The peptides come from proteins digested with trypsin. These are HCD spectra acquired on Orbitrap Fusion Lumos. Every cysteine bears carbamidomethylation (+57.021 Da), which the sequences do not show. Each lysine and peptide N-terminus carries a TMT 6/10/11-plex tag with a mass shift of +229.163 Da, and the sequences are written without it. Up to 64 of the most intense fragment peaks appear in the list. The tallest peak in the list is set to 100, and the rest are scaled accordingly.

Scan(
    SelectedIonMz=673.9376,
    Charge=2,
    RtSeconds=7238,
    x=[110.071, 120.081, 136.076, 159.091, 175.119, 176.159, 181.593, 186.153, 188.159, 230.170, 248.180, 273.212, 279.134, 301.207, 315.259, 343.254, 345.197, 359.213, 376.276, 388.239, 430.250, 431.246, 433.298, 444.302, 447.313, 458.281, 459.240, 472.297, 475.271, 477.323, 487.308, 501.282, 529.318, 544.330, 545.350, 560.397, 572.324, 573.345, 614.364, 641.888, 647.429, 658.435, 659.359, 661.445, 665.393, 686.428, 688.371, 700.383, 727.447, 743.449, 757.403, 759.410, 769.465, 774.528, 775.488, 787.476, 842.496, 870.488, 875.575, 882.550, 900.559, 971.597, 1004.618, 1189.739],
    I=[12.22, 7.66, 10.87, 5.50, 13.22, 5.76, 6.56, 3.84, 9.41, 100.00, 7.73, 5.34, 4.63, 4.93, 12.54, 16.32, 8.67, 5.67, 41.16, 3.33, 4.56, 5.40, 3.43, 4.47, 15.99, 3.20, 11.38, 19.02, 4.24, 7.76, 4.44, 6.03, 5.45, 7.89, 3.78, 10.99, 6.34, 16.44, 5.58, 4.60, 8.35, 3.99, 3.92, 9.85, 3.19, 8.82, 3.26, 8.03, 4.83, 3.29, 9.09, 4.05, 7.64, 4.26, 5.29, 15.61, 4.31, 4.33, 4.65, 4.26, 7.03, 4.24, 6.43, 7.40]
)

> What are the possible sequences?
IETLTLAK
Chance of being right: 99%
Close rivals: -

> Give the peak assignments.
376.276: y1; 447.313: y2; 560.397: y3; 661.445: y4; 774.528: y5; 875.575: y6; 1004.618: y7; 343.254: b1; 472.297: b2; 573.345: b3; 686.428: b4; 787.476: b5; 900.559: b6; 971.597: b7; 769.465: b5-H2O; 882.550: b6-H2O; 315.259: a1; 444.302: a2; 545.350: a3; 658.435: a4; 230.170: cleaved tag

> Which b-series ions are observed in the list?
b1, b2, b3, b4, b5, b6 and b7.

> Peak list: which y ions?
y1, y2, y3, y4, y5, y6 and y7.

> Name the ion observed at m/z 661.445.
Ion y4 is the peak at m/z 661.445: the last 4 residues (TLAK), charge 1+.

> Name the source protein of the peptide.
Class A basic helix-loop-helix protein 15 (BHLHA15, A0A8D1CQE2), residues 160 to 167.